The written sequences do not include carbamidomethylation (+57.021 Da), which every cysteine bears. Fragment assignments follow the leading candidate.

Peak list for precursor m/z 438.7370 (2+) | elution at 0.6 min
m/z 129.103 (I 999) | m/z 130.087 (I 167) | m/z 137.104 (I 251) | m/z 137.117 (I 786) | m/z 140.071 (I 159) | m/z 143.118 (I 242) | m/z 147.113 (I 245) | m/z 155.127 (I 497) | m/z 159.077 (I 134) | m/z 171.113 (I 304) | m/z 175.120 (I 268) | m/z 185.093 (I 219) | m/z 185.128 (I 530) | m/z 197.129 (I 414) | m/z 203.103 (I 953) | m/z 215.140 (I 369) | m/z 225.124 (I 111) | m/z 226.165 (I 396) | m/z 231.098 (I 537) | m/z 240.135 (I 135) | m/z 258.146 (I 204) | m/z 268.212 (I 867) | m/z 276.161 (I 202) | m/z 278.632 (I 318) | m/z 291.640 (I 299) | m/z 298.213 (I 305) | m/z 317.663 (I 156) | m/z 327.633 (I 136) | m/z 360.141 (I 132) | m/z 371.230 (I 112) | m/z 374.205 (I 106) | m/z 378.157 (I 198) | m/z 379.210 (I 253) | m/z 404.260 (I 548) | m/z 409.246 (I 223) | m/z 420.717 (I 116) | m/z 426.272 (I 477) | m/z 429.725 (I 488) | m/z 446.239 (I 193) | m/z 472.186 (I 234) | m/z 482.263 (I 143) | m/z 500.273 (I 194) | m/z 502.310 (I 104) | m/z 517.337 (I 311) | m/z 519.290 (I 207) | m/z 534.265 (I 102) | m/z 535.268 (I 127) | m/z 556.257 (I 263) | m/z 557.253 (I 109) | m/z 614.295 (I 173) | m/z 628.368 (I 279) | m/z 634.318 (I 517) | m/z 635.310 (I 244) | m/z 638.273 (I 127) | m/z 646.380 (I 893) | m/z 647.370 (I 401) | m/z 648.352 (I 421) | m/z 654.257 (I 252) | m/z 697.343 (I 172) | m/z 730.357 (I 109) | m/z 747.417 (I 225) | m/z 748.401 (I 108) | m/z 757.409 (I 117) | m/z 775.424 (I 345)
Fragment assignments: 147.113: y_1 +K; 517.337: y_4 +LKE; 646.380: y_5 +E; 775.424: y_6 +E; 231.098: b_2 +TE; 360.141: b_3 +E; 730.357: b_6 +LKE; 129.103: y_1-H2O; 130.087: y_1-NH3; 258.146: y_2-H2O; 628.368: y_5-H2O; 757.409: y_6-H2O; 379.210: y_6-H2O 2+; 203.103: a_2; 371.230: ELK internal; 500.273: EELK internal
Proposed peptide: TEELKEK
Reliability: high
PTMs: none; Precursor mass error: -0.6 ppm; Bonds covered: 4 of 6; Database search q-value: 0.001; Source protein: Unconventional myosin-Vc (MYO5C, Q9NQX4); Residues: 983-989; Protein's organism: Homo sapiens; Measured neutral mass: 875.459 Da; Order not shown by the fragments: L4-E6

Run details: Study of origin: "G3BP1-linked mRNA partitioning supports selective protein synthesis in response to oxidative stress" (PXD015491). The sample was sourced from Homo sapiens. Sample conditions: strain: PC-3; material: cells; extract: streptavidin pull-down of APEX-biotinylated proteins; silac mix: light empty-vector APEX control and heavy APEX-G3BP1. The enzyme used for digestion was trypsin. Instrument and fragmentation method: Orbitrap Fusion Lumos, HCD.